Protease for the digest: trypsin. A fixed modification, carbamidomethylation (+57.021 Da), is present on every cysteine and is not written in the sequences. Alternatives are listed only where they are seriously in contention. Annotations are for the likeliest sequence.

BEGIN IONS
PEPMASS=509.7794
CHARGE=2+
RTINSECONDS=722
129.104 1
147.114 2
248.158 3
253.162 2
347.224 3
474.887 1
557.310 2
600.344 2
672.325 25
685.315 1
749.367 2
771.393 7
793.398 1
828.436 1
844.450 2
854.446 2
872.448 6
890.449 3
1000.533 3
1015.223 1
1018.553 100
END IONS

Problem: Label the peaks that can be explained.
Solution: 147.114 -> y1; 248.158 -> y2; 253.162 -> b2-NH3; 347.224 -> y3; 557.310 -> b5; 672.325 -> b6; 749.367 -> y7; 771.393 -> b7; 844.450 -> a8; 854.446 -> b8-H2O; 872.448 -> b8; 1018.553 -> precursor

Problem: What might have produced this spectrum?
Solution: LRGTEDVTK (confidence 99%)

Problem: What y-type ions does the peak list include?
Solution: y1, y2, y3 and y7.

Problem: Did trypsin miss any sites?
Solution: Yes, 1; the enzyme did not cut after R2.